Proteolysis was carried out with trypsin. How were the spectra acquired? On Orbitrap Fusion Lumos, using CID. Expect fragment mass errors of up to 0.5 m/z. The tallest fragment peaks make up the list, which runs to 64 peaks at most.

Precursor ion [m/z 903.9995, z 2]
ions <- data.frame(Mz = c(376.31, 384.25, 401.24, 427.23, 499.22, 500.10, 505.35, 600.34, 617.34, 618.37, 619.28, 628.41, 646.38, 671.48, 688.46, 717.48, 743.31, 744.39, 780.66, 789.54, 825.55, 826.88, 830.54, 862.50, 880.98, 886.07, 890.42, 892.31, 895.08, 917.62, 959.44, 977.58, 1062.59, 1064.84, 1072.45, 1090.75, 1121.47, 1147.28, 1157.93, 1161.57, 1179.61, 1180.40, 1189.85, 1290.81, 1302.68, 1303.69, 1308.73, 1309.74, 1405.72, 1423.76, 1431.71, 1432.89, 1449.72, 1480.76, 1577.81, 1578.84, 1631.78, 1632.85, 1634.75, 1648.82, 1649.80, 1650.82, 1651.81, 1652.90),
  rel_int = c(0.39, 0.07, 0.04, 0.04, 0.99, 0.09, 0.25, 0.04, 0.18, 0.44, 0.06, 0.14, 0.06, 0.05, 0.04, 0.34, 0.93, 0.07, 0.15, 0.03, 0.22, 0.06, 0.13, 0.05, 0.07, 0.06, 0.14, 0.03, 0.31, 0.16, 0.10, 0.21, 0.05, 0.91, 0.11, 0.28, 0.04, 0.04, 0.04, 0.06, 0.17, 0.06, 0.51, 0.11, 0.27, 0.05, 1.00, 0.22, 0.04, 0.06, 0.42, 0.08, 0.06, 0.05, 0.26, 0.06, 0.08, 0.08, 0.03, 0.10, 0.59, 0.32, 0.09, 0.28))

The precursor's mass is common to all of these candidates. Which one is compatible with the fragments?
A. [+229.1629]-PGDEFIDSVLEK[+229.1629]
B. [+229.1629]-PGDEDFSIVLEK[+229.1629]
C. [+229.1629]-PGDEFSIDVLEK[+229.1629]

The peptide is [+229.1629]-PGDEDFSIVLEK[+229.1629] (B). Count of matched b and y ions: 15 for A, 21 for B and 16 for C.

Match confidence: 99%
What each peak is: 376.31 y1 | 384.25 b2 | 499.22 b3 | 500.10 b3 isotope | 505.35 y2 | 618.37 y3 | 619.28 y3 isotope | 628.41 b4 | 717.48 y4 | 743.31 b5 | 744.39 b5 isotope | 830.54 y5 | 862.50 a6 | 890.42 b6 | 895.08 parent-H2O^2 | 917.62 y6 | 959.44 b7-H2O | 977.58 b7 | 1062.59 a8 | 1064.84 y7 | 1072.45 b8-H2O | 1179.61 y8 | 1290.81 y9-H2O | 1302.68 b10 | 1303.69 b10 isotope | 1308.73 y9 | 1309.74 y9 isotope | 1405.72 y10-H2O | 1423.76 y10 | 1431.71 b11 | 1432.89 b11 isotope | 1480.76 y11